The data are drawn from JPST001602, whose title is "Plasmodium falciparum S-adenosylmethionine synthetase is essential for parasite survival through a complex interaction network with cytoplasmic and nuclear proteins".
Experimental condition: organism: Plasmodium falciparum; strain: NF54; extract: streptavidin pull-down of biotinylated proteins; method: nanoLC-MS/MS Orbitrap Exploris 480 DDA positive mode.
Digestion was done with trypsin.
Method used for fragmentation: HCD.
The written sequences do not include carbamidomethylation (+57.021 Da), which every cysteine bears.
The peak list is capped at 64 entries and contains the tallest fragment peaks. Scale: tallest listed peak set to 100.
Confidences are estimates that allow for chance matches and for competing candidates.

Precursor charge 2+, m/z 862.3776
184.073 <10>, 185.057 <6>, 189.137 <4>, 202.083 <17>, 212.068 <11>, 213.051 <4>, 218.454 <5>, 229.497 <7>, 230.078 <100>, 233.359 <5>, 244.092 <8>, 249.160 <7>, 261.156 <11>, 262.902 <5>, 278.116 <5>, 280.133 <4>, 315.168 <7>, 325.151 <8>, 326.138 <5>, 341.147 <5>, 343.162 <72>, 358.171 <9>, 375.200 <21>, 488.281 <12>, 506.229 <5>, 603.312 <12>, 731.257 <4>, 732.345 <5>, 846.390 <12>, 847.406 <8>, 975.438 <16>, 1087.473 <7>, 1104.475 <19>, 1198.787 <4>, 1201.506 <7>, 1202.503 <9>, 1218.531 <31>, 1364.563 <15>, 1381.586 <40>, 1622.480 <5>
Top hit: NDIYNEENEDINNK (firm, 99%)
Calculated mass: 1722.7333 Da
Intensity explained: 86%
Precursor neutral mass: 1722.741 Da
Order not fixed by the main ion series: N1-D2, N13-K14
Ion assignments:
mz,ion
230.078,b2
343.162,b3
1381.586,y11
1218.531,y10
375.200,y3
1104.475,y9
202.083,a2
975.438,y8
1364.563,y11-NH3
488.281,y4
846.390,y7
603.312,y5
261.156,y2
212.068,b2-H2O
358.171,y3-NH3
1202.503,y10-NH3 isotope
325.151,b3-H2O
244.092,int NE
1201.506,y10-NH3
315.168,a3
1087.473,y9-NH3
326.138,b3-NH3
506.229,b4
732.345,y6
278.116,int YN
213.051,b2-NH3